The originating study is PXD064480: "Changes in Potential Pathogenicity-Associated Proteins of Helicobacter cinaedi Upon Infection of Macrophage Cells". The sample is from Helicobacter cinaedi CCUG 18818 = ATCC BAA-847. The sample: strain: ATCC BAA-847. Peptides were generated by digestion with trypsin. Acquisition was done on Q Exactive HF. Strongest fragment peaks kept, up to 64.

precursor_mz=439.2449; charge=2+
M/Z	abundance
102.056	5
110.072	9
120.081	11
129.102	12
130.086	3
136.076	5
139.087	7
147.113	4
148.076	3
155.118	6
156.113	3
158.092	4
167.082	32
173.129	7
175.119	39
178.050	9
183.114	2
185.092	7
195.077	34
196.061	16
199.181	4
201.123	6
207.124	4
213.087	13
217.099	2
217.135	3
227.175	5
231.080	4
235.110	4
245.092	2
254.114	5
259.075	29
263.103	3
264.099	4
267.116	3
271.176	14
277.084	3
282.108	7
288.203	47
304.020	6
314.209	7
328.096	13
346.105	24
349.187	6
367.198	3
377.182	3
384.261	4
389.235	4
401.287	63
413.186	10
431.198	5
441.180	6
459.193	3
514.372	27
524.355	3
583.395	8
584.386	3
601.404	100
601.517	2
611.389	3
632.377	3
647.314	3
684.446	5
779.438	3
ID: EM[Oxidation]SLILR - almost certain
Matched intensity: 60%
Cleavages seen: 5 of 6
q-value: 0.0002
Neutral mass: 876.475 Da
Order not shown by the fragments: E1-M2
Fragment matches:
| m/z | ion |
|---|---|
| 102.06 | a1 |
| 158.09 | y1-17 |
| 173.13 | internal-SL-28 |
| 175.12 | y1 |
| 183.11 | internal-SL-18 |
| 199.18 | internal-LI-28 |
| 201.12 | internal-SL |
| 213.09 | b2-64 |
| 227.18 | internal-LI |
| 259.08 | b2-18 |
| 271.18 | y2-17 |
| 277.08 | b2 |
| 288.20 | y2 |
| 314.21 | internal-SLI |
| 346.11 | b3-18 |
| 384.26 | y3-17 |
| 401.29 | y3 |
| 459.19 | b4-18 |
| 514.37 | y4 |
| 583.40 | y5-18 |
| 601.40 | y5 |